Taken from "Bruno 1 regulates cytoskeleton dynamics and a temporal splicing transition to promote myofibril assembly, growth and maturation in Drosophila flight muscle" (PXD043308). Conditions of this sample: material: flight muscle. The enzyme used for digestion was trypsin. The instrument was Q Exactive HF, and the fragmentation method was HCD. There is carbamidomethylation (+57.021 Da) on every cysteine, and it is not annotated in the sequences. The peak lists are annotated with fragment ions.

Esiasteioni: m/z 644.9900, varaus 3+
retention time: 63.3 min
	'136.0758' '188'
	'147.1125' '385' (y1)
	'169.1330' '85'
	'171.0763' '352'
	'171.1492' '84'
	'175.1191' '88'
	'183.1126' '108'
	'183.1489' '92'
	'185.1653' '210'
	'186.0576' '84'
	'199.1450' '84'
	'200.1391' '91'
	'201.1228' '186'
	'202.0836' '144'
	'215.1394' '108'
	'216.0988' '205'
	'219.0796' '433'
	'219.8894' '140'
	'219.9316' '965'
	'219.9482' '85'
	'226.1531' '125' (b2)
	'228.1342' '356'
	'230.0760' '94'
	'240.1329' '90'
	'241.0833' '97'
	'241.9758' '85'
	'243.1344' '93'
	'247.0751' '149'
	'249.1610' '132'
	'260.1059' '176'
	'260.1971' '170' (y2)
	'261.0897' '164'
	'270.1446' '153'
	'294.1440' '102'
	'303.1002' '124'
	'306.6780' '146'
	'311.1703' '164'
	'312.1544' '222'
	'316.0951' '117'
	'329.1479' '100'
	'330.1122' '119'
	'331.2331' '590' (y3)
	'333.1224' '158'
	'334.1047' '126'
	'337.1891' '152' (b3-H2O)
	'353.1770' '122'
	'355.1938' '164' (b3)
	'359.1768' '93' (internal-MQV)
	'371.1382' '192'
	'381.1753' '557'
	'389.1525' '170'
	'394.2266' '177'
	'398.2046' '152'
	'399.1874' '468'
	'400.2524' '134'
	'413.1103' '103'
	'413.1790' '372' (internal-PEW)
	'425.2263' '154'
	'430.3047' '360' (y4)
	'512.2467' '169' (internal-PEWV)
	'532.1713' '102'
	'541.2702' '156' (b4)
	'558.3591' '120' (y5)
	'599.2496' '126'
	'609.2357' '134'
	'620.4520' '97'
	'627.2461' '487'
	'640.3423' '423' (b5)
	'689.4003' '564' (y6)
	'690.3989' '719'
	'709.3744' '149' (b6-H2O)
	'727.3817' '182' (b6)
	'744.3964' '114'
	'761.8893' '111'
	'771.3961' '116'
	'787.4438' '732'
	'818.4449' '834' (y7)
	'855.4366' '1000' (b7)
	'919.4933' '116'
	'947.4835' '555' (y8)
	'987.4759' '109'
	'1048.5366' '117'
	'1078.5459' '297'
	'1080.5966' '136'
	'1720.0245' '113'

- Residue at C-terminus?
  Lysine (K).

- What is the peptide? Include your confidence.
  KPEWVSQMEEMQVALK
Confidence: 99%
Next best: -

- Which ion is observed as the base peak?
  m/z 855.4366: b7, the first 7 residues (KPEWVSQ), charge 1+.

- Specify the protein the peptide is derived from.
  Titin (sls, Q9I7U4), residues 7168 to 7183.